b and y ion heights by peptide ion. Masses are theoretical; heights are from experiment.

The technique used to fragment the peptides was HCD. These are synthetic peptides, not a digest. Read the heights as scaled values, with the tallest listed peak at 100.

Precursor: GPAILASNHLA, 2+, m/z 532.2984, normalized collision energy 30
725.3940,100 <y(7)> | 226.1186,95 <b(3)> | 612.3100,60 <y(6)> | 339.2027,45 <b(4)> |
155.0815,38 <b(2)> | 838.4781,27 <y(8)> | 541.2729,21 <y(5)> | 909.5153,19 <y(9)> |
340.1979,17 <y(3)> | 452.2867,11 <b(5)> | 454.2408,6 <y(4)> | 431.2325,5 <b(9)^2> |
503.7876,5 <y(10)^2> | 861.4577,4 <b(9)> | 203.1390,2 <y(2)> | 487.7745,2 <b(10)^2>

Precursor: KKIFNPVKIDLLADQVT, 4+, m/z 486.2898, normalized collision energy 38
120.0655,100 <y(1)> | 129.1022,58 <b(2)^2> | 648.9055,54 <b(11)^2> | 592.3635,25 <b(10)^2> |
705.4476,24 <b(12)^2> | 631.3926,23 <b(5)> | 827.5138,19 <b(7)> | 257.1972,10 <b(2)> |
517.3497,10 <b(4)> | 370.2813,9 <b(3)> | 740.9661,9 <b(13)^2> | 534.8500,8 <b(9)^2> |
798.4796,8 <b(14)^2> | 219.1339,7 <y(2)> | 364.7263,6 <b(6)^2> | 955.6088,6 <b(8)> |
1068.6929,5 <b(9)> | 432.9395,3 <b(11)^3> | 478.3080,3 <b(8)^2> | 1183.7197,3 <b(10)> |
395.2448,2 <b(10)^3> | 414.2605,2 <b(7)^2> | 575.3417,2 <b(15)^3> | 728.4454,2 <b(6)>

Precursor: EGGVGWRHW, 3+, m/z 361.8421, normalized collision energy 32
741.3580,100 <y(5)> | 371.1826,86 <y(5)^2> | 742.3631,43 <b(7)> | 371.6852,35 <b(7)^2> |
498.2572,29 <y(3)> | 205.0972,19 <y(1)> | 342.1561,19 <y(2)> | 684.3365,19 <y(4)> |
420.7168,16 <y(6)^2> | 477.7383,9 <y(8)^2> | 342.6719,8 <y(4)^2> | 449.2275,8 <y(7)^2> |
840.4264,3 <y(6)> | 249.6322,2 <y(3)^2>

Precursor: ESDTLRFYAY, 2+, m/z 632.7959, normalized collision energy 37
182.0812,100 <y(1)> | 253.1183,27 <y(2)> | 702.3417,21 <b(6)> | 832.4352,19 <y(6)> |
933.4828,18 <y(7)> | 1048.5098,18 <y(8)> | 719.3511,16 <y(5)> | 849.4101,11 <b(7)> |
1012.4734,11 <b(8)> | 217.0819,10 <b(2)> | 1083.5105,7 <b(9)> | 1135.5419,6 <y(9)> |
332.1089,2 <b(3)> | 433.1565,2 <b(4)>

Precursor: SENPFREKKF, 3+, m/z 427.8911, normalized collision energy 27
533.2957,100 <y(8)^2> | 476.2742,59 <y(7)^2> | 217.0819,28 <b(2)> | 597.8170,18 <y(9)^2> |
294.1812,8 <y(2)> | 166.0863,4 <y(1)> | 427.7478,3 <y(6)^2> | 331.1248,2 <b(3)> |
422.2762,2 <y(3)> | 558.7935,2 <b(9)^2> | 854.4883,2 <y(6)> | 951.5411,2 <y(7)> |
354.2136,1 <y(5)^2> | 707.4199,1 <y(5)>

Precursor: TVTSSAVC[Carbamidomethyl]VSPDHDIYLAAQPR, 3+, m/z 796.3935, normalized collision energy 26
1094.0286,100 <y(20)^2> | 201.1234,41 <b(2)> | 871.4200,33 <y(15)^2> | 1043.5048,29 <y(19)^2> |
999.9887,28 <y(18)^2> | 920.9542,24 <y(16)^2> | 956.4727,24 <y(17)^2> | 741.8704,19 <y(13)^2> |
791.4046,17 <y(14)^2> | 302.1711,8 <b(3)> | 542.3045,8 <y(5)> | 818.4519,8 <y(7)> |
698.3544,7 <y(12)^2> | 1395.7015,6 <y(12)> | 471.2674,5 <y(4)> | 272.1717,4 <y(2)> |
655.3886,4 <y(6)> | 1482.7335,4 <y(13)> | 400.2303,3 <y(3)> | 547.2722,3 <b(6)> |
1046.5629,3 <y(9)> | 785.3643,2 <b(15)^2> | 806.3713,2 <b(8)> | 931.5359,2 <y(8)>

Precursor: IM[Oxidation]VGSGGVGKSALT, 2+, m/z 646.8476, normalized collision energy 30
261.1267,100 <b(2)> | 1032.5684,55 <y(12)> | 933.5000,38 <y(11)> | 360.1952,24 <b(3)> |
576.3351,18 <y(6)> | 789.4465,15 <y(9)> | 233.1496,13 <y(2)> | 530.7764,13 <b(12)^2> |
876.4785,13 <y(10)> | 1060.5455,13 <b(12)> | 516.7878,12 <y(12)^2> | 120.0655,8 <y(1)> |
417.2166,8 <b(4)> | 495.2579,7 <b(11)^2> | 587.3184,6 <b(13)^2> | 590.3055,6 <y(13)^2> |
717.3600,6 <b(8)> | 732.4250,6 <y(8)> | 504.2487,4 <b(5)> | 519.3137,4 <y(5)> |
618.2916,3 <b(7)> | 675.4036,3 <y(7)> | 1179.6038,3 <y(13)> | 774.3815,2 <b(9)> |
902.4764,2 <b(10)> | 989.5084,2 <b(11)> | 1173.6296,2 <b(13)>

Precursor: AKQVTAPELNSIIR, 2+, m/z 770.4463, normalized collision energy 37
941.5414,100 <y(8)> | 1113.6262,80 <y(10)> | 200.1394,51 <b(2)> | 1012.5786,41 <y(9)> |
1212.6947,39 <y(11)> | 328.1979,33 <b(3)> | 715.4461,20 <y(6)> | 175.1190,19 <y(1)> |
1340.7533,14 <y(12)> | 427.2664,8 <b(4)> | 844.4887,6 <y(7)> | 471.2744,5 <y(8)^2> |
488.3191,5 <y(4)> | 602.3621,5 <y(5)> | 288.2030,4 <y(2)> | 528.3140,4 <b(5)> |
401.2871,3 <y(3)> | 599.3511,3 <b(6)>

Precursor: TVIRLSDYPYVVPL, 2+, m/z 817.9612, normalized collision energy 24
229.1547,100 <y(2)> | 1406.7678,54 <b(12)> | 654.3533,24 <b(11)^2> | 604.8192,15 <b(10)^2> |
1307.6995,12 <b(11)> | 328.2231,9 <y(3)> | 523.2875,9 <b(9)^2> | 1208.6310,8 <b(10)> |
703.8876,6 <b(12)^2> | 948.5149,6 <b(8)> | 785.4516,3 <b(7)> | 687.4076,1 <y(6)>

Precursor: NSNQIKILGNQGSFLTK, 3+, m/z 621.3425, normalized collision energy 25
652.3665,100 <y(6)> | 830.9727,88 <y(15)^2> | 653.3799,69 <y(12)^2> | 951.4894,63 <y(9)> |
709.9219,58 <y(13)^2> | 202.0822,57 <b(2)> | 773.9512,41 <y(14)^2> | 798.4468,38 <b(7)> |
780.4250,30 <y(7)> | 248.1605,27 <y(2)> | 444.1837,25 <b(4)> | 557.2678,22 <b(5)> |
874.4887,20 <y(16)^2> | 147.1128,19 <y(1)> | 532.7904,18 <y(10)^2> | 605.8306,17 <b(11)^2> |
894.4680,17 <y(8)> | 1064.5735,16 <y(10)> | 685.3628,15 <b(6)> | 595.3450,14 <y(5)> |
390.7162,13 <y(7)^2> | 399.7271,13 <b(7)^2> | 447.7376,13 <y(8)^2> | 316.1252,12 <b(3)> |
911.5309,12 <b(8)> | 361.2445,10 <y(3)> | 541.8013,10 <b(10)^2> | 508.3130,9 <y(4)> |
589.3324,9 <y(11)^2> | 476.2484,8 <y(9)^2> | 968.5524,7 <b(9)> | 1177.6576,7 <y(11)> |
634.3413,5 <b(12)^2> | 343.1850,4 <b(6)^2> | 1082.5953,4 <b(10)> | 456.2691,3 <b(8)^2> |
484.7798,3 <b(9)^2> | 751.3915,3 <b(14)^2> | 1305.7526,2 <y(12)>

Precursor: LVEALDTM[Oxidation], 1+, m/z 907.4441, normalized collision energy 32
413.2395,100 <b(4)> | 267.1009,92 <y(2)> | 213.1598,91 <b(2)> | 342.2024,82 <b(3)> |
166.0532,60 <y(1)> | 382.1279,29 <y(3)> | 495.2119,21 <y(4)> | 526.3235,15 <b(5)> |
566.2490,12 <y(5)> | 641.3505,9 <b(6)> | 742.3981,5 <b(7)> | 695.2916,4 <y(6)>

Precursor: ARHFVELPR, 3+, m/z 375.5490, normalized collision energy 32
365.2044,100 <b(3)> | 514.2984,81 <y(4)> | 175.1190,51 <y(1)> | 272.1717,44 <y(2)> |
512.2728,43 <b(4)> | 385.2558,39 <y(3)> | 228.1455,36 <b(2)> | 613.3668,23 <y(5)> |
256.6400,13 <b(4)^2> | 183.1059,11 <b(3)^2> | 740.3839,6 <b(6)> | 370.6956,5 <b(6)^2> |
611.3412,5 <b(5)> | 306.1743,4 <b(5)^2> | 760.4352,3 <y(6)> | 136.5895,2 <y(2)^2> |
527.3013,1 <y(8)^2>

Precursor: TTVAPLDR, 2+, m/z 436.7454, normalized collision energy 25
670.3882,100 <y(6)> | 500.2827,84 <y(4)> | 571.3198,82 <y(5)> | 203.1026,44 <b(2)> |
250.6450,21 <y(4)^2> | 302.1711,14 <b(3)> | 175.1190,8 <y(1)> | 373.2082,7 <b(4)> |
771.4359,4 <y(7)> | 286.1635,3 <y(5)^2> | 335.6978,2 <y(6)^2> | 386.2216,2 <y(7)^2> |
403.2299,2 <y(3)>

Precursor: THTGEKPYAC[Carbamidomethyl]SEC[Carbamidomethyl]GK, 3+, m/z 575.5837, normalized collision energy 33
239.1139,100 <b(2)> | 1071.4233,63 <y(9)> | 743.8187,57 <y(13)^2> | 536.2153,38 <y(9)^2> |
811.3073,36 <y(7)> | 740.2702,28 <y(6)> | 364.1649,22 <y(3)> | 974.3706,17 <y(8)> |
580.2396,16 <y(5)> | 693.2949,15 <y(12)^2> | 600.2628,14 <y(10)^2> | 340.1616,13 <b(3)> |
204.1343,11 <y(2)> | 526.2256,8 <b(5)> | 147.1128,5 <y(1)> | 493.2075,5 <y(4)> |
654.3206,5 <b(6)> | 457.7220,3 <b(8)^2> | 370.6387,2 <y(6)^2> | 376.1903,2 <b(7)^2> |
397.1830,2 <b(4)> | 1199.5183,2 <y(10)>